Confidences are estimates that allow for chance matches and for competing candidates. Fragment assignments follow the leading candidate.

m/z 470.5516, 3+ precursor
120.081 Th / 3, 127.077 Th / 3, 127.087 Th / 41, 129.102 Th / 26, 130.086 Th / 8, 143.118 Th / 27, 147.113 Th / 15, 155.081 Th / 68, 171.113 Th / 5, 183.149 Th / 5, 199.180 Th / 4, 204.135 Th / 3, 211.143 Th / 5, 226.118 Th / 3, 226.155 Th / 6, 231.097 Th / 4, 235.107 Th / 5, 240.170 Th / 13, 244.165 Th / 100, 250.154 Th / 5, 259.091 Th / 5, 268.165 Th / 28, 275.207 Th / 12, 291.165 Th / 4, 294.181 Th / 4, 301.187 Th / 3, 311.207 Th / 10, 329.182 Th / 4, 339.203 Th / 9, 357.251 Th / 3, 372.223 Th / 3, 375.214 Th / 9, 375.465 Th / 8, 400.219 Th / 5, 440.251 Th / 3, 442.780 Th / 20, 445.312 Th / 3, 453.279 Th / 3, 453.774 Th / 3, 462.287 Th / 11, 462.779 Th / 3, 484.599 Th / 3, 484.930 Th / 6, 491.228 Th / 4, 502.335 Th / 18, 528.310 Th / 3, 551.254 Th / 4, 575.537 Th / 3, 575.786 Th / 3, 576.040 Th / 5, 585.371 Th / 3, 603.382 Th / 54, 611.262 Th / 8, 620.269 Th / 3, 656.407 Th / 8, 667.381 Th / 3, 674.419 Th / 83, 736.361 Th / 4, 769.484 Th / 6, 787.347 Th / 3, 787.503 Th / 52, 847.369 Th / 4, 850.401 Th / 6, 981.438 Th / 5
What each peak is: 129.102 = y1-H2O | 130.086 = y1-NH3 | 143.118 = a2 | 147.113 = y1 | 171.113 = b2 | 204.135 = y2 | 291.165 = y3 | 491.228 = y9²⁺ | 551.254 = y5 | 611.262 = y11-H2O²⁺ | 620.269 = y11²⁺ | 736.361 = y7 | 850.401 = y8 | 981.438 = y9
Top hit: AVEEMNGKEMSGK
Est. probability: 90%
Mods: none
Elemental formula: C56H96N16O22S2
Monoisotopic mass: 1408.6327 Da
Share of listed intensity explained: 15%
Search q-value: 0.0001
Protein match: Polyadenylate-binding protein (Pabpc4, Q6PHQ9)
Species: Mus musculus
Measured neutral mass: 1408.633 Da
Probable co-eluting peptide: GPLATGGIKK/2 at m/z 471.29, with 155.081 = b2 | 268.165 = b3 | 275.207 = y2 | 339.203 = b4 | 440.251 = b5 | 445.312 = y4 | 502.335 = y5 | 603.382 = y6 | 674.419 = y7 | 787.503 = y8

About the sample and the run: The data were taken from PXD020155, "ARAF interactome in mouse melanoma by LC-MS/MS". The sample analysed here came from Mus musculus. Sample conditions: strain: NRAS-mutated mouse melanoma cells; material: cultured melanoma cells; medium: HAM F-12 with 10% fetal bovine serum; extract: anti-ARAF immunoprecipitation, on-bead tryptic digest. Cleaved with trypsin. The mass spectrometer used was Q Exactive HF-X, with HCD as the fragmentation method.